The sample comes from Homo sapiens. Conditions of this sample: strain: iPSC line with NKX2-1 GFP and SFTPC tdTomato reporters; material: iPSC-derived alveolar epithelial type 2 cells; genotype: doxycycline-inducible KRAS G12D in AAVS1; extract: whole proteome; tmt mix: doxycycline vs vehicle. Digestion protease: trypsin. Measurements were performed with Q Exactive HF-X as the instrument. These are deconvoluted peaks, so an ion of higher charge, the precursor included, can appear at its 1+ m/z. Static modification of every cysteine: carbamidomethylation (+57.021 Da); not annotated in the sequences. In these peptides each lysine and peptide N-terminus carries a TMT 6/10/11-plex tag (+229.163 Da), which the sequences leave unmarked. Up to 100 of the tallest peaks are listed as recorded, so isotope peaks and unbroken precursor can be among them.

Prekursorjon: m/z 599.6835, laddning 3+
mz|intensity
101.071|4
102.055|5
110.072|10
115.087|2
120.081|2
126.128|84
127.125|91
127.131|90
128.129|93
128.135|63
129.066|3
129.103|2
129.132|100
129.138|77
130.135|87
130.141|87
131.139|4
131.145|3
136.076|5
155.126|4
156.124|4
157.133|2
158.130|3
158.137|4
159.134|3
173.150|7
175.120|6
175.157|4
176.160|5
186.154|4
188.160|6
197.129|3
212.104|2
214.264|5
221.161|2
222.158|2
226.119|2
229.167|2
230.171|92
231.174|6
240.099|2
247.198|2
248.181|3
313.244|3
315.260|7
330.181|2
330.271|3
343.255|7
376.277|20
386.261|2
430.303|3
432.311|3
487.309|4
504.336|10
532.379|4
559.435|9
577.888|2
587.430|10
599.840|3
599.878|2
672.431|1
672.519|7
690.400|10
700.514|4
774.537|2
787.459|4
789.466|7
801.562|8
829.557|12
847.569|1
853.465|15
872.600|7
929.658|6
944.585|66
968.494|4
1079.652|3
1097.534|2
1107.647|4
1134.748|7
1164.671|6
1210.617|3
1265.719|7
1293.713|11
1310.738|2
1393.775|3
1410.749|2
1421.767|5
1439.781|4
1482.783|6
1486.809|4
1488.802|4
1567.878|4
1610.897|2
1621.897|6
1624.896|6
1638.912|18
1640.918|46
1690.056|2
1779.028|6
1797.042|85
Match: KLEDYGEQK (very high, 99%)
Calculated monoisotopic mass: 1796.0288 Da
Mass error: -0.1 ppm
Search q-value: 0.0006
Protein match: DNA polymerase epsilon catalytic subunit A (POLE, Q07864)
Position in protein: 1042-1050
Precursor neutral mass: 1796.029 Da
Order not fixed by the main ion series: none
What each peak is: 101.07 -> Imm-Q | 102.06 -> Imm-E | 126.13 -> tag reporter | 127.13 -> tag reporter | 127.13 -> tag reporter | 128.13 -> tag reporter | 128.14 -> tag reporter | 129.13 -> tag reporter | 129.14 -> tag reporter | 130.14 -> tag reporter | 130.14 -> tag reporter | 131.14 -> tag reporter | 131.15 -> tag reporter | 136.08 -> Imm-Y | 230.17 -> intact tag | 231.17 -> intact tag isotope | 376.28 -> y1 | 487.31 -> y2-NH3 | 504.34 -> y2 | 559.44 -> a1 | 587.43 -> b1 | 672.52 -> a2 | 690.40 -> y4 | 700.51 -> b2 | 801.56 -> a3 | 829.56 -> b3 | 853.47 -> y5 | 944.59 -> b4 | 968.49 -> y6 | 1079.65 -> a5 | 1097.53 -> y7 | 1107.65 -> b5 | 1164.67 -> b6 | 1210.62 -> y8 | 1265.72 -> a7 | 1293.71 -> b7 | 1393.78 -> a8 | 1421.77 -> b8 | 1797.04 -> precursor